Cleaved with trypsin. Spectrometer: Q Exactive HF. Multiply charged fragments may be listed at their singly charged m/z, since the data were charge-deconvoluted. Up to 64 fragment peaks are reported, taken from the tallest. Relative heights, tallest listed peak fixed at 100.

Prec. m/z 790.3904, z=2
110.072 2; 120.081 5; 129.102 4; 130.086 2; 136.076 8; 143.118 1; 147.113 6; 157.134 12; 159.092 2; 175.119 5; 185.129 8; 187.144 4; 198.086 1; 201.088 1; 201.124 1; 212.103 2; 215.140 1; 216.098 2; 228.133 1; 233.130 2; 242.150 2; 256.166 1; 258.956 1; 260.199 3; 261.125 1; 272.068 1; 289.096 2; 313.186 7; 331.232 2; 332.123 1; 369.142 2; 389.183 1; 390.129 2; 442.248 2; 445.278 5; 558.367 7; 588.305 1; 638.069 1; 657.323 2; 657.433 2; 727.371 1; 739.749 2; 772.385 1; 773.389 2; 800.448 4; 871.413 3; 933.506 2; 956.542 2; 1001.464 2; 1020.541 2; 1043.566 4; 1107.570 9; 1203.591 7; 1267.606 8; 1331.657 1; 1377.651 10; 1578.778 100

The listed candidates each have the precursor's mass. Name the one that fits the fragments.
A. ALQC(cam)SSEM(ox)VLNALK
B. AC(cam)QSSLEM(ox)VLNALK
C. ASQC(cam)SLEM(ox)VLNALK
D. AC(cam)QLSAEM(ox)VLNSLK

Option A.

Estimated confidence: fairly high, 90%
Labelled peaks: 147.113 [y1] | 260.199 [y2] | 331.232 [y3] | 445.278 [y4] | 558.367 [y5] | 657.433 [y6] | 933.506 [y8] | 1020.541 [y9] | 1107.570 [y10] | 1267.606 [y11] | 185.129 [b2] | 313.186 [b3] | 129.102 [y1-H2O] | 130.086 [y1-NH3] | 956.542 [y9-CH4SO] | 1331.657 [y12-CH4SO] | 1377.651 [y12-H2O] | 157.134 [a2]